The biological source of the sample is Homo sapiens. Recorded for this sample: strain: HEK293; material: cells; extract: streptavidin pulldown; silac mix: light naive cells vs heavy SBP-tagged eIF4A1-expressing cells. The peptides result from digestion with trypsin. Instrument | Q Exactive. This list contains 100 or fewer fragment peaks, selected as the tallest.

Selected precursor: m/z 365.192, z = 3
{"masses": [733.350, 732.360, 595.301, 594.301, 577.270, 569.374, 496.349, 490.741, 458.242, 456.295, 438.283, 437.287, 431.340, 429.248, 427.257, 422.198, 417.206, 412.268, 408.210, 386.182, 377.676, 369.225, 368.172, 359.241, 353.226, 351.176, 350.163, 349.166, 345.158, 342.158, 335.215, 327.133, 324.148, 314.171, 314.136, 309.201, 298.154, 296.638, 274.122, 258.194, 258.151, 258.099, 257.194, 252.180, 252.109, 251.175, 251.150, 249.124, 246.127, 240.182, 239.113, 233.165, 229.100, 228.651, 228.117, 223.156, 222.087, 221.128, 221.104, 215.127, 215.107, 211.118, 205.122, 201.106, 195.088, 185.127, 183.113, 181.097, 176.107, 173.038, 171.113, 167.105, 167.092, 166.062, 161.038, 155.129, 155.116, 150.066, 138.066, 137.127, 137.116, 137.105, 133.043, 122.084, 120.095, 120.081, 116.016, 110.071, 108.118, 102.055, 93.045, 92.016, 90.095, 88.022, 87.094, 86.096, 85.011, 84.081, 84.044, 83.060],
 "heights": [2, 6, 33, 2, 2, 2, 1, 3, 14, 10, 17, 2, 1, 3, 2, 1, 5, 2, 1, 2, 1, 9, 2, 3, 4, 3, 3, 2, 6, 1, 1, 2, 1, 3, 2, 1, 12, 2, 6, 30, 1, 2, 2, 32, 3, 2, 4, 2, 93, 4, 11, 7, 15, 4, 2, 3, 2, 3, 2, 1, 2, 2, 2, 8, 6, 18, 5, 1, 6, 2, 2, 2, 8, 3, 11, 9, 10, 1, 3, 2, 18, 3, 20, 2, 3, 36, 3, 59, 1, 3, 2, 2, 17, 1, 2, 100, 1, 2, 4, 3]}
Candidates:
* IFTHHLC[Carbamidomethyl]R[Label:13C(6)15N(4)] - firm, 99%
Elemental formula: C42[13C]6H74N12[15N]4O11S
Calculated monoisotopic mass: 1092.5526 Da
Backbone bonds with an ion: 7 of 7
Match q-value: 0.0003
Organism: Homo sapiens
Order not fixed by the main ion series: none
Interpreted peaks: 86.10 -> imm L/I, 110.07 -> imm H, 120.08 -> imm F, 133.04 -> imm C(cam), 185.13 -> y1, 233.17 -> a2, 298.15 -> y4 2+, 345.16 -> y2, 368.17 -> internal FTH-H2O, 386.18 -> internal FTH, 417.21 -> y6 2+, 458.24 -> y3, 490.74 -> y7 2+, 595.30 -> y4, 732.36 -> y5